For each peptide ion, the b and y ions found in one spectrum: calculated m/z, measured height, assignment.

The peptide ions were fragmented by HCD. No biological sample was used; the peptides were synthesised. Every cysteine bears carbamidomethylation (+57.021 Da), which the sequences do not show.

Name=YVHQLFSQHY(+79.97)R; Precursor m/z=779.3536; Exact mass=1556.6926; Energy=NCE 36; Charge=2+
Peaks
175.119  0.420 <y1> / 400.198  0.790 <b3> / 418.149  0.220 <y2> / 528.257  0.240 <b4> / 555.208  0.250 <y3>
641.341  0.100 <b5> / 648.288  0.390 <y9 2+> / 770.298  0.630 <y5> / 917.367  0.790 <y6> / 1030.451  1.000 <y7>
1158.509  0.080 <y8> / 1295.568  0.100 <y9>

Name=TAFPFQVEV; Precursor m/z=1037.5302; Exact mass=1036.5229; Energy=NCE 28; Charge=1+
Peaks
173.092  0.055 <b2> / 320.160  0.096 <b3> / 417.213  0.068 <b4> / 474.256  0.164 <y4> / 564.282  0.068 <b5>
692.340  0.315 <b6> / 718.377  1.000 <y6> / 791.409  0.329 <b7> / 865.445  0.411 <y7> / 920.451  0.082 <b8>

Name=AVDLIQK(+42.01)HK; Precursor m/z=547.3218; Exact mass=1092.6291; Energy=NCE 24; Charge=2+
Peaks
147.113  0.130 <y1> / 171.113  0.360 <b2> / 284.172  0.130 <y2> / 286.140  0.540 <b3> / 348.214  0.030 <y5 2+>
399.224  0.350 <b4> / 404.756  0.280 <y6 2+> / 454.277  0.190 <y3> / 462.269  1.000 <y7 2+> / 511.803  0.220 <y8 2+>
512.308  0.180 <b5> / 582.336  0.520 <y4> / 640.366  0.040 <b6> / 695.420  0.450 <y5> / 808.504  0.180 <y6>
810.472  0.040 <b7> / 923.531  0.660 <y7> / 947.531  0.080 <b8>

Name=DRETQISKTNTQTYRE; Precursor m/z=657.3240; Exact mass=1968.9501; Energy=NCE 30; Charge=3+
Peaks
467.225  0.200 <y3> / 530.275  0.800 <b9 2+> / 568.273  0.800 <y4> / 570.786  0.400 <y9 2+> / 587.297  0.400 <b10 2+>
614.302  1.000 <y10 2+> / 630.284  1.000 <b5> / 696.331  0.600 <y5> / 743.368  1.000 <b6> / 797.379  0.600 <y6>
830.400  0.800 <b7> / 911.422  0.800 <y7> / 958.495  0.400 <b8> / 1012.469  0.800 <y8>

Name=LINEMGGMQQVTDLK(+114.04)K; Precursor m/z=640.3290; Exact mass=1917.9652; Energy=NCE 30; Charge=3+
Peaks
147.113  0.090 <y1> / 227.175  0.210 <b2> / 341.218  0.100 <b3> / 359.708  0.040 <y5 2+> / 389.251  0.270 <y2>
470.261  0.170 <b4> / 502.335  0.340 <y3> / 537.301  0.030 <y8 2+> / 601.301  0.070 <b5> / 602.821  0.030 <y9 2+>
617.362  0.260 <y4> / 631.332  0.070 <y10 2+> / 658.323  0.030 <b6> / 659.843  0.060 <y11 2+> / 715.344  0.160 <b7>
718.409  1.000 <y5> / 725.363  0.140 <y12 2+> / 789.884  0.070 <y13 2+> / 817.478  0.420 <y6> / 846.385  0.100 <b8>
846.906  0.190 <y14 2+> / 903.448  0.040 <y15 2+> / 945.536  0.170 <y7> / 974.443  0.080 <b9> / 1073.595  0.060 <y8>
1102.502  0.080 <b10> / 1204.635  0.020 <y9> / 1261.657  0.030 <y10>

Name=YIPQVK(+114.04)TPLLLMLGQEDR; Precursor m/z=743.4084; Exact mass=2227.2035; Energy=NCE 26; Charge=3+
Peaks
175.119  0.030 <y1> / 277.155  0.240 <b2> / 290.146  0.030 <y2> / 359.180  0.050 <y6 2+> / 419.188  0.050 <y3>
424.700  0.070 <y7 2+> / 481.242  0.070 <y8 2+> / 502.266  0.010 <b4> / 537.784  0.020 <y9 2+> / 547.247  0.120 <y4>
577.832  0.010 <b9 2+> / 601.334  0.050 <b5> / 604.269  1.000 <y5> / 634.374  0.050 <b10 2+> / 642.853  0.040 <y11 2+>
690.916  0.060 <b11 2+> / 693.376  0.020 <y12 2+> / 717.353  0.520 <y6> / 756.436  0.050 <b12 2+> / 812.978  0.010 <b13 2+>
814.445  0.040 <y13 2+> / 843.472  0.010 <b6> / 848.393  0.410 <y7> / 863.980  0.030 <y14 2+> / 944.520  0.020 <b7>
961.477  0.210 <y8> / 976.535  0.990 <y16 2+> / 1074.561  0.060 <y9> / 1154.657  0.010 <b9> / 1267.741  0.010 <b10>
1284.698  0.050 <y11> / 1385.746  0.020 <y12>

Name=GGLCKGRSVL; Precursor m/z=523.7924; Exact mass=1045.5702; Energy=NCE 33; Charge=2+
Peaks
132.102  0.160 <y1> / 228.134  0.190 <b3> / 330.214  0.040 <y6 2+> / 365.195  0.110 <b7 2+> / 388.165  0.070 <b4>
408.711  0.220 <b8 2+> / 410.229  0.630 <y7 2+> / 458.245  0.340 <b9 2+> / 466.771  0.190 <y8 2+> / 474.303  0.050 <y4>
495.282  0.180 <y9 2+> / 531.325  0.940 <y5> / 659.420  0.890 <y6> / 816.414  0.070 <b8> / 819.451  1.000 <y7>

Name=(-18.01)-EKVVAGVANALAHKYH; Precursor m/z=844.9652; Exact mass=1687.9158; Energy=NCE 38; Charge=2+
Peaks
156.077  0.570 <y1> / 240.134  0.760 <b2> / 319.140  0.380 <y2> / 339.203  1.000 <b3> / 438.271  0.220 <b4>
447.235  0.230 <y3> / 509.308  0.070 <b5> / 512.770  0.010 <y9 2+> / 562.304  0.010 <y10 2+> / 566.330  0.070 <b6>
584.294  0.260 <y4> / 626.333  0.020 <y12 2+> / 655.331  0.160 <y5> / 665.398  0.030 <b7> / 736.435  0.020 <b8>
768.415  0.050 <y6> / 839.452  0.050 <y7> / 921.515  0.020 <b10> / 953.495  0.050 <y8> / 1024.532  0.110 <y9>
1105.636  0.010 <b12> / 1123.601  0.020 <y10> / 1180.622  0.130 <y11> / 1242.695  0.020 <b13> / 1251.659  0.120 <y12>
1350.728  0.030 <y13> / 1370.790  0.020 <b14>

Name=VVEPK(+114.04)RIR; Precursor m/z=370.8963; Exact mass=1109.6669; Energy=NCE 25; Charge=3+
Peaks
175.119  0.020 <y1> / 199.144  0.080 <b2> / 392.251  0.410 <y5 2+> / 456.772  0.970 <y6 2+> / 506.307  1.000 <y7 2+>

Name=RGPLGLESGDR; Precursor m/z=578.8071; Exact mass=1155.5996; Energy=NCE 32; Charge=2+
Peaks
175.119  1.000 <y1> / 214.130  0.060 <b2> / 290.146  0.010 <y2> / 347.167  0.030 <y3> / 424.267  0.070 <b4>
434.199  0.370 <y4> / 472.246  0.040 <y9 2+> / 481.288  0.070 <b5> / 500.757  0.020 <y10 2+> / 563.242  0.040 <y5>
594.372  0.120 <b6> / 676.326  0.030 <y6> / 723.415  0.280 <b7> / 733.348  0.090 <y7> / 810.447  0.040 <b8>
846.432  0.020 <y8> / 867.468  0.040 <b9> / 943.484  0.100 <y9> / 982.495  0.430 <b10> / 1000.506  0.260 <y10>

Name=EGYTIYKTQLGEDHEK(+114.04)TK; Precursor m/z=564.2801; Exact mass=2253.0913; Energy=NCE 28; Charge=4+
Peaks
147.113  0.030 <y1> / 187.071  0.020 <b2> / 350.135  0.020 <b3> / 378.704  0.050 <y5 2+> / 436.217  0.050 <y6 2+>
490.298  0.040 <y3> / 500.738  0.020 <y7 2+> / 509.930  0.170 <y12 3+> / 529.249  0.170 <y8 2+> / 564.285  1.000 <y13 3+>
585.791  0.170 <y9 2+> / 601.979  0.440 <y14 3+> / 619.341  0.050 <y4> / 635.662  0.430 <y15 3+> / 649.820  0.030 <y10 2+>
690.016  0.070 <y16 3+> / 692.343  0.020 <b12 2+> / 700.344  0.410 <y11 2+> / 709.023  0.080 <y17 3+> / 756.400  0.020 <y5>
764.392  0.160 <y12 2+> / 845.923  0.180 <y13 2+> / 871.427  0.020 <y6> / 902.465  0.020 <y14 2+> / 1000.469  0.020 <y7>
1057.491  0.020 <y8> / 1170.575  0.020 <y9>

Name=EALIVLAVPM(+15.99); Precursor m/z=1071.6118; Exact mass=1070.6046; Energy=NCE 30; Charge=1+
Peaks
201.087  0.111 <b2> / 263.106  1.000 <y2> / 314.171  0.540 <b3> / 362.174  0.175 <y3> / 427.255  0.476 <b4>
526.324  0.730 <b5> / 639.408  0.492 <b6> / 710.445  0.619 <b7>